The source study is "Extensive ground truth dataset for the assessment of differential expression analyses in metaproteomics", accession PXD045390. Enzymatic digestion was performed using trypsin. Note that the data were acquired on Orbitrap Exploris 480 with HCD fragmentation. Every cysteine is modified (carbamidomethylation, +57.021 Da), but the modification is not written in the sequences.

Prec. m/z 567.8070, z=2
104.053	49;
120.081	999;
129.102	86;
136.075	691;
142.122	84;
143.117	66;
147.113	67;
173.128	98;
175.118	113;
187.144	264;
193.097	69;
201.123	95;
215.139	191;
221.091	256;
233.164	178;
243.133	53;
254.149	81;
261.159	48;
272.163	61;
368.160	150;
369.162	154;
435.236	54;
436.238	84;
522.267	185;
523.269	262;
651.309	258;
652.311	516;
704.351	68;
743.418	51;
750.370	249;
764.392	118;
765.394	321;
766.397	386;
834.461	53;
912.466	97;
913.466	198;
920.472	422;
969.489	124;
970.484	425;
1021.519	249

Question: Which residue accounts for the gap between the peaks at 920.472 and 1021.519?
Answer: gap=101.047; residue=threonine (T); residue mass=101.048

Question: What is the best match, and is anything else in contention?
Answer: ITGITEEIMK
Assignment confidence: 99%

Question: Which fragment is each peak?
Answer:
* 970.484 = b9-18
* 920.472 = y8
* 187.144 = a2
* 1021.519 = y9
* 750.370 = y6
* 215.139 = b2
* 129.102 = y1-18
* 254.149 = b3-18
* 147.113 = y1
* 272.163 = b3
* 104.053 = M immonium
Probable co-eluting peptide: YGFIESPYR (2+, m/z 566.28): y1 175.118, b2 221.091, b3 368.160, y3 435.236, y4 522.267, y5 651.309, y6 764.392